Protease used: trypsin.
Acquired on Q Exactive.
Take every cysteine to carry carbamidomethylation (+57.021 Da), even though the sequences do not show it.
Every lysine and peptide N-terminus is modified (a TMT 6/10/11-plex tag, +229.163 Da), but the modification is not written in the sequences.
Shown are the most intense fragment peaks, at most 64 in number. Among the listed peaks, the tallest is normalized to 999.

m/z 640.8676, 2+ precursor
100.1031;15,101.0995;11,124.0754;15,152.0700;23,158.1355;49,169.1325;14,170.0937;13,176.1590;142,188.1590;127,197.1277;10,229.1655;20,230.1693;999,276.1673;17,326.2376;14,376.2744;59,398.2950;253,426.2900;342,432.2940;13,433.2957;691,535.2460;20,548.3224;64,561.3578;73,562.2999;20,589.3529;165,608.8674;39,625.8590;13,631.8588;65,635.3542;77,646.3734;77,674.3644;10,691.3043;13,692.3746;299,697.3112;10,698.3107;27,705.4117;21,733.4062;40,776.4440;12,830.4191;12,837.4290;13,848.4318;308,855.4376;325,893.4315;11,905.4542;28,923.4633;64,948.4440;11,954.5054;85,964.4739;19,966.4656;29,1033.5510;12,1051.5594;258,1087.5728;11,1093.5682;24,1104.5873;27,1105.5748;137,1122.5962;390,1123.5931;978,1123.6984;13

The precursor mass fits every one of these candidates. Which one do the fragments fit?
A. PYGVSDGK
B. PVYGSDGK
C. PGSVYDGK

Choice B, PVYGSDGK.

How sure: confident, 99%
Labelled peaks: 230.17 (whole tag) | 433.30 (y2) | 426.29 (b2) | 855.44 (y6) | 848.43 (b6) | 692.37 (y5) | 398.30 (a2) | 589.35 (b3) | 954.51 (y7) | 646.37 (b4) | 635.35 (y4) | 561.36 (a3) | 631.86 (prec-H2O(2+)) | 548.32 (y3) | 376.27 (y1) | 733.41 (b5) | 905.45 (b7) | 705.41 (a5) | 837.43 (y6-H2O) | 830.42 (b6-H2O) | 674.36 (y5-H2O)